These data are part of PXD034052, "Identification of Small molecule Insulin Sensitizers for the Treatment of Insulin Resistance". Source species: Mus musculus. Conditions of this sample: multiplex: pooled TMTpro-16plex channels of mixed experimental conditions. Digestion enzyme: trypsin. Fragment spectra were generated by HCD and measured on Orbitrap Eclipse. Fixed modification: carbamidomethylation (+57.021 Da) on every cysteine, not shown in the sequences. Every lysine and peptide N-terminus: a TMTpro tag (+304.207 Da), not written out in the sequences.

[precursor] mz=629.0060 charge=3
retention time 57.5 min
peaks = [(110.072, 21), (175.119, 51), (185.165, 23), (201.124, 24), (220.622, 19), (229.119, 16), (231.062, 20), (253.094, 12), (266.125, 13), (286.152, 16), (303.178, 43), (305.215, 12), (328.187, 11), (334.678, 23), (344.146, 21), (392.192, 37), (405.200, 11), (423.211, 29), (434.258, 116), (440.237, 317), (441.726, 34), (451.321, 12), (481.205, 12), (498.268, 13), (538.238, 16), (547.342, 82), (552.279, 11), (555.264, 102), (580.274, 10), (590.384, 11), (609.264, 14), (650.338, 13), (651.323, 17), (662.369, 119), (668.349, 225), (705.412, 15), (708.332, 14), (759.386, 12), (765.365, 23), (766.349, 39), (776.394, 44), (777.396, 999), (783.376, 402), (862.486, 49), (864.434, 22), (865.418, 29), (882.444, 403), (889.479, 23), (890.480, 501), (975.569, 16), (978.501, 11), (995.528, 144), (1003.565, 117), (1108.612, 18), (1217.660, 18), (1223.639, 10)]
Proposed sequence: ELDDLLVDLDHQR (99%)
Modifications: only the fixed ones | Calculated mass: 1883.9913 Da | Intensity explained: 96% | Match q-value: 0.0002 | Residues the ladder does not order: none
Annotated peaks:
y(1)	175.12
y(2)	303.18
y(3)	440.24
y(3) 2+	220.62
y(4)	555.26
y(5)	668.35
y(5) 2+	334.68
y(6)	783.38
y(6) 2+	392.19
y(7)	882.44
y(7) 2+	441.73
y(8)	995.53
y(8) 2+	498.27
y(9)	1108.61
y(10)	1223.64
b(1)	434.26
b(2)	547.34
b(3)	662.37
b(4)	777.40
b(5)	890.48
b(6)	1003.57
b(8)	1217.66
y(2)-NH3	286.15
y(3)-NH3	423.21
y(4)-NH3	538.24
y(5)-H2O	650.34
y(5)-NH3	651.32
y(6)-H2O	765.37
y(6)-NH3	766.35
y(7)-H2O	864.43
y(7)-NH3	865.42
y(8)-NH3	978.50
b(4)-H2O	759.39
a(5)	862.49
a(6)	975.57
internal LD-CO	201.12
internal LD	229.12
internal DD	231.06
internal DH	253.09
internal HQ	266.13
internal LVD	328.19
internal LDD	344.15
internal DLDH	481.21
imm H	110.07
cleaved tag	305.22